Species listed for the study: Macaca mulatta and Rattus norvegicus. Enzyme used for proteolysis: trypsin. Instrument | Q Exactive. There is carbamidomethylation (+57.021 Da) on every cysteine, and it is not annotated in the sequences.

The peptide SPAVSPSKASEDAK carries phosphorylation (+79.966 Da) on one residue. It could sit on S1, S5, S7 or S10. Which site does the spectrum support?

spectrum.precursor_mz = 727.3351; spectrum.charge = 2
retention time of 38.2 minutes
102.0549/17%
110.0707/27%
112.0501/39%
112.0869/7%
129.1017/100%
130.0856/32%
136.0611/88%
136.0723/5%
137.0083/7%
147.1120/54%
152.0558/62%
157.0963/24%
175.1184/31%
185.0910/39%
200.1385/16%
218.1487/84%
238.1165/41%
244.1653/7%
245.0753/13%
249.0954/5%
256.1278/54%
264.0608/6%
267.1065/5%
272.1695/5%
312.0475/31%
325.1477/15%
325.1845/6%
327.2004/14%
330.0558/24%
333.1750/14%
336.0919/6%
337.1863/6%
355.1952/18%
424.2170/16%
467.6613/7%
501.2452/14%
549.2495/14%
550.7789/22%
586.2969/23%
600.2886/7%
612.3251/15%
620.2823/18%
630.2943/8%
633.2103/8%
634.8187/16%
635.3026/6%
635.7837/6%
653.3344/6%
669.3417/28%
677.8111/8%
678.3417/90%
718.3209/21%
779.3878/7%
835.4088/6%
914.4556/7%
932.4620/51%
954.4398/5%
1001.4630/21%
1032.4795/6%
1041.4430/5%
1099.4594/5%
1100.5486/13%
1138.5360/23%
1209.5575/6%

The ion evidence from y8 at 835.4088 and y9 at 932.4620 matches a modified S5 and not a modification on S7. Looking at b2 at 185.0910, b3 at 256.1278 and b4 at 355.1952, the match is with S5, not with S1. There is a fit between y5 at 549.2495, y6 at 620.2823 and y9 at 932.4620 and S5, and none between y5 at 549.2495, y6 at 620.2823 and y9 at 932.4620 and S10. Answer: S5 (SPAVS[Phospho]PSKASEDAK).

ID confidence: very high
Identified fragments: y1 = 147.1120 | y2 = 218.1487 | y3 = 333.1750 | y5 = 549.2495 | y6 = 620.2823 | y8 = 835.4088 | y9 = 932.4620 | y10 = 1099.4594 | b2 = 185.0910 | b3 = 256.1278 | b4 = 355.1952 | y1-H2O = 129.1017 | y1-NH3 = 130.0856 | y2-H2O = 200.1385 | y9-H2O = 914.4556 | y10-H3PO4^2 = 501.2452 | y11-H3PO4 = 1100.5486 | y11-H3PO4^2 = 550.7789 | y12-H3PO4^2 = 586.2969 | y13-H3PO4^2 = 634.8187 | b3-H2O = 238.1165 | b4-H2O = 337.1863 | b5-H3PO4 = 424.2170 | b12-H3PO4 = 1138.5360 | b13-H3PO4 = 1209.5575 | a2 = 157.0963 | a4 = 327.2004 | prec-H3PO4^2 = 678.3417 | prec-H2O^2 = 718.3209 | ED internal = 245.0753 | immonium E = 102.0549